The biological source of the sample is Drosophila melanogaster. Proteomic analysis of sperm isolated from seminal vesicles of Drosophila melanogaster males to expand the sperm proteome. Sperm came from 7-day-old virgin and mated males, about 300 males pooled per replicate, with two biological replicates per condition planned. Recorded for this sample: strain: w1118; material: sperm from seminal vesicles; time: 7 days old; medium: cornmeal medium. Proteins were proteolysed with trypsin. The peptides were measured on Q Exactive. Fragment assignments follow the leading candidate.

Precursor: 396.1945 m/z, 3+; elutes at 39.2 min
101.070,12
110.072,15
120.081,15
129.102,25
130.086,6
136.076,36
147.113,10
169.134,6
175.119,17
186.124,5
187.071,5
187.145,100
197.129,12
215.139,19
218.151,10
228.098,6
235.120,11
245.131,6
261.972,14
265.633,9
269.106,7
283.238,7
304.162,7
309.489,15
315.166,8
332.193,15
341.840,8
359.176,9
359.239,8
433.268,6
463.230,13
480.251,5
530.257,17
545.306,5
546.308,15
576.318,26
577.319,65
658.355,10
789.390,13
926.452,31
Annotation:
- Y immonium, 136.076
- y7, 926.452
- y4, 530.257
- y1, 175.119
- y7³⁺, 309.489
- H immonium, 110.072
- y6, 789.390
- y5, 658.355
- y4²⁺, 265.633
- y8³⁺, 341.840
- y2, 304.162
Candidate: YPHMKPEER
Match probability: 99%
Mods: none | Elemental formula: C52H79N15O15S | Cleavages seen: 7 of 8 | Protein: Glutamate dehydrogenase (bb8, Q9VCN3)